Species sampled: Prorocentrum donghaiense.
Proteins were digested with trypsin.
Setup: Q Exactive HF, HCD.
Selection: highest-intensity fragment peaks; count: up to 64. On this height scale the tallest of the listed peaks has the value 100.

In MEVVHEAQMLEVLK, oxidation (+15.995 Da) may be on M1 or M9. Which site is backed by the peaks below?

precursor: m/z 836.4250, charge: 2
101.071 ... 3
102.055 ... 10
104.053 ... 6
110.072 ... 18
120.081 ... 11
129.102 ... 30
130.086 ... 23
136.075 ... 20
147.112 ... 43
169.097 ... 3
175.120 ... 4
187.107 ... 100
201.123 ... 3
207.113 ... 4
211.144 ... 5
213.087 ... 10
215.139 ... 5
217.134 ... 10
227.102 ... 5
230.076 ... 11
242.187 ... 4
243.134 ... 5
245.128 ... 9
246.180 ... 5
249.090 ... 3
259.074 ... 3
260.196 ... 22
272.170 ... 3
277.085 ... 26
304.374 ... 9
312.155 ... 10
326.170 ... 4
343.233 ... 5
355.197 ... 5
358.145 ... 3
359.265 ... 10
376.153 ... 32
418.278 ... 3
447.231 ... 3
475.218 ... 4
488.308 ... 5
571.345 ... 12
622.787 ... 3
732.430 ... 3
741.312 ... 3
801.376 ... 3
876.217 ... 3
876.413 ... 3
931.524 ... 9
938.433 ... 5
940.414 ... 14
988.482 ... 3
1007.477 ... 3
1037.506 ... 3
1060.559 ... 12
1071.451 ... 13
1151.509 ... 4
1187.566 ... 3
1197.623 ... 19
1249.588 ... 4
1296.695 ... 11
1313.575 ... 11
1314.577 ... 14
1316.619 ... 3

The signal assigned to b2 at 277.085, b3 at 376.153 and y10 at 1197.623 is compatible with M1 and not with M9. Assigned site M1: M(+15.99)EVVHEAQMLEVLK.

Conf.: secure
Peaks accounted for: Q immonium at 101.071, E immonium at 102.055, M immonium at 104.053, H immonium at 110.072, y1-H2O at 129.102, y1-NH3 at 130.086, y1 at 147.112, b2-CH4SO at 213.087, internal LE-CO at 215.139, y2-H2O at 242.187, internal LE at 243.134, a2 at 249.090, b2-H2O at 259.074, y2 at 260.196, b2 at 277.085, b3-CH4SO at 312.155, b3-H2O at 358.145, y3 at 359.265, b3 at 376.153, b4 at 475.218, y4 at 488.308, y6 at 732.430, b6 at 741.312, b8-CH4SO at 876.413, y8 at 931.524, b8 at 940.414, y9 at 1060.559, b9 at 1071.451, y10 at 1197.623, b11-CH4SO at 1249.588, y11 at 1296.695, b11 at 1313.575, b11 isotope at 1314.577